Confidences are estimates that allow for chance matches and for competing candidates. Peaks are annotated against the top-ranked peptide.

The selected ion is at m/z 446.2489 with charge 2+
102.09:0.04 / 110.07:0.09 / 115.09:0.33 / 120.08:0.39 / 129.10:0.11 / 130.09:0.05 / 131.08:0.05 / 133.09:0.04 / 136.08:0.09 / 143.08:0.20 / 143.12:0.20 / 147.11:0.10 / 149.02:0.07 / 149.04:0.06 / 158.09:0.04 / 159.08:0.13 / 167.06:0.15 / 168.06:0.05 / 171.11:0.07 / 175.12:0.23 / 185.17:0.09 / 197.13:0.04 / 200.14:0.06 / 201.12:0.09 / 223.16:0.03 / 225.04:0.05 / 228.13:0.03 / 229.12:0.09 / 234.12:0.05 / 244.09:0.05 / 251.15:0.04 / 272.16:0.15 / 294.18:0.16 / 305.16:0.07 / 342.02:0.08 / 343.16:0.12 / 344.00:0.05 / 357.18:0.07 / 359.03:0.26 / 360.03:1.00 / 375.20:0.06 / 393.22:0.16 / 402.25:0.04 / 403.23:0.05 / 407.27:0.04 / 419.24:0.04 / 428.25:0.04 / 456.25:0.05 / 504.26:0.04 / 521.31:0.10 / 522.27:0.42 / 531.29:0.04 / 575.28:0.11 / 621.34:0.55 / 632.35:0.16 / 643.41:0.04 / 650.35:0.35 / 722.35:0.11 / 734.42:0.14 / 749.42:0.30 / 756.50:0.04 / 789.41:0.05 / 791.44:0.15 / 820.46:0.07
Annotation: 115.09 [a(2)], 120.08 [immonium F], 129.10 [y(1)-H2O], 130.09 [y(1)-NH3], 143.08 [b(2)], 147.11 [y(1)], 294.18 [y(2)], 343.16 [internal VEN], 357.18 [internal ENL], 375.20 [internal NLF], 407.27 [y(3)], 456.25 [internal VENL], 521.31 [y(4)], 650.35 [y(5)], 749.42 [y(6)], 820.46 [y(7)]
Suggested sequence: AAVENLFK
Posterior probability: 99%
Modifications: none; Precursor error: -3.3 ppm; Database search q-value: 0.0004; Protein match: 26S proteasome regulatory non-ATPase subunit (Tb03.5L5.730, Q580S3); Location: 268-275; Order taken from the database: none

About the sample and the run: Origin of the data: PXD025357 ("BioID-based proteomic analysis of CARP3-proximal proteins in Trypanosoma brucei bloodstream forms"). Species of origin: Trypanosoma brucei. Protease for the digest: trypsin. MS instrument: Q Exactive. Peaks come from MaxQuant's processed lists, in which most multiply charged fragments are given as 1+.